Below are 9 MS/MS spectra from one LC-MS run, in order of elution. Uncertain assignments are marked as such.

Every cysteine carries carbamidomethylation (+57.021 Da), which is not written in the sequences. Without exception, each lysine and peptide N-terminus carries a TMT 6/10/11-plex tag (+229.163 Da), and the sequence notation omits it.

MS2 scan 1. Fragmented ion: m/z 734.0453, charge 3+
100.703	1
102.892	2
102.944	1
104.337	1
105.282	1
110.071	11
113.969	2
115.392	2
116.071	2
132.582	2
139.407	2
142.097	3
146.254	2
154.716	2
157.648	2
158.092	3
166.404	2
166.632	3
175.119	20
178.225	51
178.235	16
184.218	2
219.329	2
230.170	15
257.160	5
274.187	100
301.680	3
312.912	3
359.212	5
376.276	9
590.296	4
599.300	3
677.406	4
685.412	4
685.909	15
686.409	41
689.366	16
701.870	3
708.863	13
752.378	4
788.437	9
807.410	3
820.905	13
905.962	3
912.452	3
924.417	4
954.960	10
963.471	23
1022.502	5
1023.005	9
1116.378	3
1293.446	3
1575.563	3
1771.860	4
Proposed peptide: ESGSVVVDREESHVADVR selected as M+1 (99%)
Chemical formula: C88[13C]4H152N27[15N]O34 | Explained intensity: 55% | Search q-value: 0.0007 | Precursor neutral mass: 2199.114 Da (M+1 peak)
Assigned peaks: 110.07 is immonium H; 158.09 is y1-NH3; 175.12 is y1; 230.17 is cleaved tag; 257.16 is y2-NH3; 274.19 is y2; 359.21 is b1; 590.30 is b4; 599.30 is y10++; 689.37 is b5; 708.86 is b11++; 752.38 is b12++; 788.44 is b6; 820.91 is b13++; 905.96 is b15++; 912.45 is y8; 954.96 is b16-NH3++; 963.47 is b16++

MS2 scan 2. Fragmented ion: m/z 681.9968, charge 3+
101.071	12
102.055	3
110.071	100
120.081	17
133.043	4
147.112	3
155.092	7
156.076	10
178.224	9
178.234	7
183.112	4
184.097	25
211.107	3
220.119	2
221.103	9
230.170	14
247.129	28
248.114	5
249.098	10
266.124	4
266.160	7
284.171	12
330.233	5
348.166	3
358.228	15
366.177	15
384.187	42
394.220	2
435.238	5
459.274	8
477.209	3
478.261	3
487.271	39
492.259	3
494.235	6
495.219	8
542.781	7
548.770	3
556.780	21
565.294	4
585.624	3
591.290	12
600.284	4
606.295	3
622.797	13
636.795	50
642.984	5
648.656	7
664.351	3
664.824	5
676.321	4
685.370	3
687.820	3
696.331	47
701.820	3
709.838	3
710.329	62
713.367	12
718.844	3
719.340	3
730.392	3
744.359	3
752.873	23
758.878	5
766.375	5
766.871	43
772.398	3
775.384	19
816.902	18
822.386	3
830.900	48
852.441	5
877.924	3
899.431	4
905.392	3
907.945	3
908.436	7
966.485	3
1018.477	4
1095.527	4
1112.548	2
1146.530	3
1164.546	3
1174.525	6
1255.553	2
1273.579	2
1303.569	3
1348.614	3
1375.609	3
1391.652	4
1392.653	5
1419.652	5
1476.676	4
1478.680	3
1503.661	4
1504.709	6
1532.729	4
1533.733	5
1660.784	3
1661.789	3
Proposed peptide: no reliable match
Precursor neutral mass: 2042.969 Da

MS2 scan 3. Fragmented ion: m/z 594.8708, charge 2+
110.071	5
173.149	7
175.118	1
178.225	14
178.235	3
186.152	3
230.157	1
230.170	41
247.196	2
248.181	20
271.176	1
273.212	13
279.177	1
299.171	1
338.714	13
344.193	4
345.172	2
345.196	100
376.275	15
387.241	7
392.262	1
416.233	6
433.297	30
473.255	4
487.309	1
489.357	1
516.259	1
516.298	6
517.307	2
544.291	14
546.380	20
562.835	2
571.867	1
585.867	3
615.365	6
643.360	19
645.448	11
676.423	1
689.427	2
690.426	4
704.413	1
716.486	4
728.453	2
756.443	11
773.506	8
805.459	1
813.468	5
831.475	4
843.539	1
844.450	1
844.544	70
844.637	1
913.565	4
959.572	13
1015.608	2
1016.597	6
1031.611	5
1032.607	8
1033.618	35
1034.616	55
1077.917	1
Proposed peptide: N[Deamidated]AGAVIGK (99%)
Chemical formula: C47[13C]8H95N11[15N]2O15 | Explained intensity: 60% | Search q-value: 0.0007 | Precursor neutral mass: 1187.727 Da
Assigned peaks: 230.17 is cleaved tag; 299.17 is int(AGAV); 345.20 is b1; 376.28 is y1; 416.23 is b2; 433.30 is y2; 473.26 is b3; 516.30 is a4; 544.29 is b4; 546.38 is y3; 585.87 is p-H2O++; 615.37 is a5; 643.36 is b5; 645.45 is y4; 716.49 is y5; 728.45 is a6; 756.44 is b6; 773.51 is y6; 813.47 is b7; 844.54 is y7

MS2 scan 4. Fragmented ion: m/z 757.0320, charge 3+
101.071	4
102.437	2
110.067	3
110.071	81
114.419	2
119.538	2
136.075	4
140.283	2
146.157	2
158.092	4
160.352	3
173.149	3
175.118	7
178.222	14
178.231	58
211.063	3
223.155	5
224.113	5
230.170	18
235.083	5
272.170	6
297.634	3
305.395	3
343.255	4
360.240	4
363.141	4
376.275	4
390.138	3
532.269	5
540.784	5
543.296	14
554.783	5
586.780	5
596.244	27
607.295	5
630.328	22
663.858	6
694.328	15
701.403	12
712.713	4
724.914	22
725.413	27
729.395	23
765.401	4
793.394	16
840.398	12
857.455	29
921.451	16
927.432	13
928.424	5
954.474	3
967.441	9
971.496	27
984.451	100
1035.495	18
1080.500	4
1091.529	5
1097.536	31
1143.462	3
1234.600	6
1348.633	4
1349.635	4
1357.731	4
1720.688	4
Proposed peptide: M[Oxidation]TESVQNHIGSLNW[Dioxidation]GYR (85%); else none of these (15%)
Chemical formula: C94[13C]4H150N27[15N]O32S | Explained intensity: 67% | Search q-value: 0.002 | Protein: Thioredoxin reductase 1, cytoplasmic (Txnrd1, O89049) | Precursor neutral mass: 2268.074 Da
Assigned peaks: 101.07 is immonium Q; 110.07 is immonium H; 136.08 is immonium Y; 158.09 is y1-NH3; 175.12 is y1; 230.17 is cleaved tag; 390.14 is int(NW[Dioxidation]G); 543.30 is b3-CH4SO; 586.78 is b8++; 596.24 is y4-NH3; 607.30 is b3; 630.33 is b4-CH4SO; 694.33 is b4; 729.40 is b5-CH4SO; 765.40 is a5; 793.39 is b5; 840.40 is y6; 857.46 is b6-CH4SO; 921.45 is b6; 927.43 is y7; 971.50 is b7-CH4SO; 984.45 is y8; 1035.50 is b7; 1080.50 is y9-NH3; 1097.54 is y9; 1234.60 is y10; 1348.63 is y11; 1349.64 is y11 M+1

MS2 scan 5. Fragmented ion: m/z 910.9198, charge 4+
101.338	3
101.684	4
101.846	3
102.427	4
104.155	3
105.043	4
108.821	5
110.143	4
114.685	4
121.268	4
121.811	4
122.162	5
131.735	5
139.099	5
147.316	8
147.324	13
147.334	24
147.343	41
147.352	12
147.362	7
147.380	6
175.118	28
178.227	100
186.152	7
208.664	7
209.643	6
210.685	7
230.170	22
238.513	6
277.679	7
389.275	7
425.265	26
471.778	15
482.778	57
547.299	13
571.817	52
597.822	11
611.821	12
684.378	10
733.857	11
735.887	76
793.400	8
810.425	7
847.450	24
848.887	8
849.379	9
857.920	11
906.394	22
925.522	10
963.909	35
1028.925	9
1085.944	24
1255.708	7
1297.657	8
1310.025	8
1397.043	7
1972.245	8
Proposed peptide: FKDDEEEDDDDDEN[Deamidated]GVGDAELQEQLRR (90%)
Chemical formula: C143[13C]8H232N38[15N]2O64 | Explained intensity: 52% | Protein: Zinc finger CCHC domain-containing protein 8 (Zcchc8, D3ZUL8) | Precursor neutral mass: 3639.650 Da
Assigned peaks: 175.12 is y1; 230.17 is cleaved tag; 425.27 is b3++; 471.78 is y7++; 482.78 is b4++; 547.30 is b5++; 571.82 is y9++; 611.82 is b6++; 684.38 is y5-NH3; 733.86 is b8++; 735.89 is y13++; 793.40 is y14++; 848.89 is b10++; 857.92 is y15++; 906.39 is b11++; 925.52 is y7-NH3; 963.91 is b12++; 1085.94 is b14++; 1297.66 is y11-NH3

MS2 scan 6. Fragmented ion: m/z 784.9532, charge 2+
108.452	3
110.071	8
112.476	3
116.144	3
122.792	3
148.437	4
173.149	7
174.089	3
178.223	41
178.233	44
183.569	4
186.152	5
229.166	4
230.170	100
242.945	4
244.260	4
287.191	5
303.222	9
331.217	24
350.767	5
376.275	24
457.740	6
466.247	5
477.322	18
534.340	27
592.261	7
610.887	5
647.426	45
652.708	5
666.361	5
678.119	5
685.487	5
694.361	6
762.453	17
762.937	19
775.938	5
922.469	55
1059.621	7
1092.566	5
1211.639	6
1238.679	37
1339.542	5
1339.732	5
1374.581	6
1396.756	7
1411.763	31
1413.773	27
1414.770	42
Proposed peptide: TYP[Oxidation]SLDLGTK (50%); else none of these (50%)
Precursor neutral mass: 1567.892 Da
Assigned peaks: 230.17 is cleaved tag; 303.22 is a1; 331.22 is b1; 376.28 is y1; 477.32 is y2; 534.34 is y3; 647.43 is y4; 666.36 is a4; 694.36 is b4; 762.45 is y5; 775.94 is p-H2O++; 922.47 is b6; 1092.57 is b8; 1238.68 is y9

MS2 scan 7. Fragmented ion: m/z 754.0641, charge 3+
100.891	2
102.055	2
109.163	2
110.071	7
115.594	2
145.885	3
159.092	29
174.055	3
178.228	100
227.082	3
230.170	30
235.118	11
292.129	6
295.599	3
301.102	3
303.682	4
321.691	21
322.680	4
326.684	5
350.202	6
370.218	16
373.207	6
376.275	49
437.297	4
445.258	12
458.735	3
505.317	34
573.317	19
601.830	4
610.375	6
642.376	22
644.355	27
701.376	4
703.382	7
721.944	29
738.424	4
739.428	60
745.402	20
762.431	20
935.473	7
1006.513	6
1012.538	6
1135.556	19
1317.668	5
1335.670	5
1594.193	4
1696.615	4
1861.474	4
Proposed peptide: SGAQATW[Trp->Kynurenin]AELSWPHEK (90%)
Chemical formula: C96[13C]8H156N24[15N]2O30 | Explained intensity: 64% | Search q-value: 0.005 | Protein: Hemopexin (Hpx, P20059) | Precursor neutral mass: 2259.170 Da
Assigned peaks: 102.06 is immonium E; 110.07 is immonium H; 159.09 is immonium W; 230.17 is cleaved tag; 235.12 is int(PH); 292.13 is int(TW[Trp->Kynurenin]); 321.69 is y3++; 370.22 is y4++; 376.28 is y1; 445.26 is b3; 505.32 is y2; 573.32 is b4; 642.38 is y3; 644.36 is b5; 739.43 is y4; 745.40 is b6; 935.47 is b7; 1006.51 is b8; 1012.54 is y6; 1135.56 is b9; 1317.67 is b11-H2O; 1335.67 is b11

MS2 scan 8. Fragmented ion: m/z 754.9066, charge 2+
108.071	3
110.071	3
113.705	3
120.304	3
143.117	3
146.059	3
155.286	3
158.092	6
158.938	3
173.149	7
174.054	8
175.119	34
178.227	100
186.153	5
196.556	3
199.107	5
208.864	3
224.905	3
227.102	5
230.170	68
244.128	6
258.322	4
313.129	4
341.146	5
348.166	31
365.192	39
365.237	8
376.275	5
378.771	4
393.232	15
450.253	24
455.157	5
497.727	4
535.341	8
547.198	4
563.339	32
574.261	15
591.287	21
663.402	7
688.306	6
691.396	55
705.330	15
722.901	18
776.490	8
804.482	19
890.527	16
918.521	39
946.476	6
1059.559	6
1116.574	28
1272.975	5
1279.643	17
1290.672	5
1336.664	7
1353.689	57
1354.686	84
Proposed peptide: YGLQLNPEW[Trp->Kynurenin]R (90%)
Chemical formula: C66[13C]4H106N17[15N]O19 | Explained intensity: 58% | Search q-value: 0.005 | Protein: PIH1 domain-containing protein 1 (Pih1d1, Q4V7F5) | Precursor neutral mass: 1507.799 Da
Assigned peaks: 158.09 is y1-NH3; 175.12 is y1; 199.11 is int(PE-CO); 227.10 is int(PE); 230.17 is cleaved tag; 341.15 is int(NPE); 348.17 is y2-NH3; 365.19 is y2; 365.24 is a1; 393.23 is b1; 450.25 is b2; 535.34 is a3; 563.34 is b3; 574.26 is y4-NH3; 591.29 is y4; 663.40 is a4; 688.31 is y5-NH3; 691.40 is b4; 705.33 is y5; 776.49 is a5; 804.48 is b5; 890.53 is a6; 918.52 is b6; 946.48 is y7; 1059.56 is y8; 1116.57 is y9

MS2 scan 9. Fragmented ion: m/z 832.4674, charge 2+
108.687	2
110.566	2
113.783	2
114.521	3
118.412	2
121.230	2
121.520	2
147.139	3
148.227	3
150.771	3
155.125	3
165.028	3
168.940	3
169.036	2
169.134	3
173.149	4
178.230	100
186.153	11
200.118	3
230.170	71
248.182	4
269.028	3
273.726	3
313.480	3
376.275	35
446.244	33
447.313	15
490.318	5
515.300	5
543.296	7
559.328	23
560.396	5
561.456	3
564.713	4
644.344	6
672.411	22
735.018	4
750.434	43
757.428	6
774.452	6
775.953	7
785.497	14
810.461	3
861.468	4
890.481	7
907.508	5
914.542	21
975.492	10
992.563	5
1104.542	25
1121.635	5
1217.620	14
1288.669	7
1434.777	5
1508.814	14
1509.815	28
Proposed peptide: PSETLW[Dioxidation]EIAK (90%)
Chemical formula: C70[13C]8H124N14[15N]2O23 | Explained intensity: 39% | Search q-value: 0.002 | Protein: Cytoplasmic dynein 2 light intermediate chain 1 (Dync2li1, Q6AY43) | Precursor neutral mass: 1662.920 Da
Assigned peaks: 230.17 is cleaved tag; 376.28 is y1; 447.31 is y2; 515.30 is a3; 543.30 is b3; 560.40 is y3; 644.34 is b4; 672.41 is y4-NH3; 757.43 is b5; 890.48 is y5-NH3; 907.51 is y5; 975.49 is b6; 1104.54 is b7; 1121.64 is y7; 1217.62 is b8; 1288.67 is b9

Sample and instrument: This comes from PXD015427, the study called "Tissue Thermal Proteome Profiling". In terms of species, the sample is from Rattus norvegicus. Thermal proteome profiling is applied to tissues from animals dosed with the histone deacetylase inhibitor panobinostat, and to whole blood, to map proteome-wide thermal stability and organ-specific target and off-target engagement. Samples heated across a temperature range are multiplexed with TMT10 labels, so each run holds several temperature points. Protein cleavage by trypsin. Setup: Q Exactive, HCD.